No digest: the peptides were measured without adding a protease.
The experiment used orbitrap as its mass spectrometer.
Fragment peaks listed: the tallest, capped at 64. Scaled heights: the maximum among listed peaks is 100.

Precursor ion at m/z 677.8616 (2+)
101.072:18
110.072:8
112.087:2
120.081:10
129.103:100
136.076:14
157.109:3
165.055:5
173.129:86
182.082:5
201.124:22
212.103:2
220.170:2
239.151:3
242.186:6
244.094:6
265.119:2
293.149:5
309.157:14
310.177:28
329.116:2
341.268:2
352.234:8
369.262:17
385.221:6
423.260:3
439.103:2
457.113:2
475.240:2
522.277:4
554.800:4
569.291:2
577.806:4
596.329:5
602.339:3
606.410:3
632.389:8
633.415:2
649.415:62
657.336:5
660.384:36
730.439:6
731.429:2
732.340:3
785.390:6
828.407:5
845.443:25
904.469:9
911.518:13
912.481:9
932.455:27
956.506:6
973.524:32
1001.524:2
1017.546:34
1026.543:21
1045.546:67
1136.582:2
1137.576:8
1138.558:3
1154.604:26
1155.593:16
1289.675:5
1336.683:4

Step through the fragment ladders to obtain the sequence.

A neutral mass of 1353.709 Da follows from the precursor at m/z 677.8616 with charge 2+.

y-ion ladder, read starting at the C-terminus, from H2O plus a proton (19.018):
y1 182.082: +163.064 = Y
y2 310.177: +128.095 = K
y3 423.260: +113.083 = L/I
y 911.518: +488.258 = residues left unassigned
y 1026.543: +115.025 = D
y 1154.604: +128.061 = Q
Beyond the last y ion, up to the whole peptide (MH+): 200.11 = perhaps L/I + S, or T + V (order unknown)

b ions read from the N-terminal end; the starting point is a proton (1.007):
b2 201.124: +200.117 = perhaps L/I + S, or T + V (order unknown)
b 657.336: +456.212 = residues left unassigned
b 785.390: +128.054 = Q
b 932.455: +147.065 = F
b 1045.546: +113.091 = L/I
MH+ less water exceeds the last b ion by 291.16, corresponding to perhaps K + Y (order unknown)

From b 657.336, y 911.518 and the neutral mass: 213.13 = perhaps G + R, or N + V (order unknown)

Result: (200.117 Da)QD(213.13 Da)QFLKY, incomplete where a mass is shown. Read L as L or I.

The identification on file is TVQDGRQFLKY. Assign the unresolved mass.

The gap of 200.117 is TV, calculated 200.116.
The gap of 213.13 is GR, calculated 213.123.
The peptide's calculated mass is 1353.704 Da.

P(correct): 99%
Peak labels: 182.082 y1, 310.177 y2, 423.260 y3, 911.518 y7, 1026.543 y8, 1154.604 y9, 577.806 y9++, 201.124 b2, 657.336 b6, 785.390 b7, 932.455 b8, 1045.546 b9, 293.149 y2-NH3, 1136.582 y9-H2O, 1137.576 y9-NH3, 569.291 y9-NH3++, 173.129 a2, 904.469 a8, 1017.546 a9, 242.186 LK internal, 244.094 QD internal, 101.072 Q immonium, 112.087 R-NH3 immonium, 120.081 F immonium, 136.076 Y immonium